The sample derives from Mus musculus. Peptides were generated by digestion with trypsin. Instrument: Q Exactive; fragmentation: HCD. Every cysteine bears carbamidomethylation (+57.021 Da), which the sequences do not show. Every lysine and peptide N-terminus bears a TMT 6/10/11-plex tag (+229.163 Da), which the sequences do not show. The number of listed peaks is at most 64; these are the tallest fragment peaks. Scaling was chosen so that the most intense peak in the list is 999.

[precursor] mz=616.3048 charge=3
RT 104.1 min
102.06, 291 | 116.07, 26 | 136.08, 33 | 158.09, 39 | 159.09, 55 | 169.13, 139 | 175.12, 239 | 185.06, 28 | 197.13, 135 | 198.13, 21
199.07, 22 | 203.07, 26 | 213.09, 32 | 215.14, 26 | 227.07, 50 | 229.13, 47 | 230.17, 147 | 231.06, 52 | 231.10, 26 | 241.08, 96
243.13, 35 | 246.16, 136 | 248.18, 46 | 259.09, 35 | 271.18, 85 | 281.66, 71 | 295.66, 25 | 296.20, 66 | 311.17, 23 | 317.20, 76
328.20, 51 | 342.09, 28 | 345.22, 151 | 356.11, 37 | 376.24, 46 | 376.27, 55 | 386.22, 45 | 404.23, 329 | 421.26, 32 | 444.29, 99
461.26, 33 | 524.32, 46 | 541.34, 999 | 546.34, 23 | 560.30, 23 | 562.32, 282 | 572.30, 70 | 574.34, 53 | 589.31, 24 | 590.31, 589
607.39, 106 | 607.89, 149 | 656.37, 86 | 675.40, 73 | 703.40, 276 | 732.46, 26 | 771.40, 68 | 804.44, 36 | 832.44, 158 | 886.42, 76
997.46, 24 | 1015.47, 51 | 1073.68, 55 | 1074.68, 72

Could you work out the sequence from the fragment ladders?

Charge 3+ and m/z 616.3048 put the neutral mass of the precursor at 1845.893 Da.

Start at 19.018 (water plus a proton) and follow the y series from the C-terminus:
y1 175.12: +156.10 = R
y2 246.16: +71.04 = A
y3 345.22: +99.06 = V
y4 444.29: +99.07 = V
y5 541.34: +97.05 = P
y6 656.37: +115.03 = D
y7 771.40: +115.03 = D
y8 886.42: +115.02 = D
y9 1015.47: +129.05 = E
Subtract the last y ion from the whole peptide (MH+): 831.43 = a gap, left open

For the b series, read from the N-terminus and start from a proton (1.007):
b1 317.20: +316.19 = S with the terminal +229.16
b2 404.23: +87.03 = S
b3 590.31: +186.08 = W
b4 703.40: +113.09 = L/I
b5 832.44: +129.04 = E

The match is the peptide SSWLEEDDDPVVAR. Its calculated mass is 1845.895 Da. The ladders do not distinguish L from I.

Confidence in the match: 99%
Annotation: 175.12 y1; 246.16 y2; 345.22 y3; 444.29 y4; 541.34 y5; 271.18 y5++; 656.37 y6; 771.40 y7; 886.42 y8; 1015.47 y9; 317.20 b1; 404.23 b2; 590.31 b3; 703.40 b4; 832.44 b5; 158.09 y1-NH3; 229.13 y2-NH3; 328.20 y3-NH3; 524.32 y5-NH3; 997.46 y9-H2O; 386.22 b2-H2O; 572.30 b3-H2O; 376.24 a2; 562.32 a3; 675.40 a4; 804.44 a5; 169.13 int. PV-CO; 197.13 int. PV; 203.07 int. DD-CO; 213.09 int. DP; 215.14 int. LE-CO; 231.06 int. DD; 231.10 int. EE-CO; 241.08 int. EE-H2O; 243.13 int. LE; 259.09 int. EE; 296.20 int. PVV; 102.06 E immonium; 159.09 W immonium; 230.17 intact tag